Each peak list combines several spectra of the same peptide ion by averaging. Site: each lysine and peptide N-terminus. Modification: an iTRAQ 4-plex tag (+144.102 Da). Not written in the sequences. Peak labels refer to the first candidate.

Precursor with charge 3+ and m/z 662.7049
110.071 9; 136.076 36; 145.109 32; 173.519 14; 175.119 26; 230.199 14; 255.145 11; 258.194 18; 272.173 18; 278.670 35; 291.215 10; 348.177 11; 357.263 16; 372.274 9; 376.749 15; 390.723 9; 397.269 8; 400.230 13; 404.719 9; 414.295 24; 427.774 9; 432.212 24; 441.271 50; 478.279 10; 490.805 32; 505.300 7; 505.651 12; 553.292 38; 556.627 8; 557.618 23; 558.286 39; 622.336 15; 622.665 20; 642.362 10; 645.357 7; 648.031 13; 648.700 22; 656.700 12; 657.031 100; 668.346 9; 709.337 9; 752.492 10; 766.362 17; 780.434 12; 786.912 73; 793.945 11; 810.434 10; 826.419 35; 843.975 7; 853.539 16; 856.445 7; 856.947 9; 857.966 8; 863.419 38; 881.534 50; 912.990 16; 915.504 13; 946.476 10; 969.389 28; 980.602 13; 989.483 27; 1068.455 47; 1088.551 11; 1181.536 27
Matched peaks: 657.031 (precursor-NH3^3+), 786.912 (y14^2+), 881.534 (b7), 441.271 (b7^2+), 553.292 (y9^2+), 136.076 (imm. Y), 278.670 (y4^2+), 826.419 (y7-NH3), 145.109 (whole tag), 490.805 (b8^2+), 989.483 (y8-NH3), 175.119 (y1), 414.295 (b2), 258.194 (b1), 272.173 (y2), 853.539 (a7), 376.749 (b6^2+), 230.199 (a1), 980.602 (b8), 400.230 (y3), 656.700 (precursor-H2O^3+), 1088.551 (y9-NH3), 255.145 (y2-NH3), 793.945 (b13^2+), 642.362 (b11-H2O^2+), 752.492 (b6), 668.346 (y5-NH3), 856.947 (y15-NH3^2+ isotope), 857.966 (b14^2+), 397.269 (b2-NH3), 856.445 (y15-NH3^2+)
Top candidate: LRPVAAEVYGTERQPR (confidence 0.99)
Modifications: only the fixed ones | Monoisotopic mass: 1985.0928 Da | Bond coverage: 9 of 15 | Order not fixed by the main ion series: P3-A6, Y9-E12

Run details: The biological source of the sample is Plasmodium falciparum. The spectra were recorded with HCD fragmentation.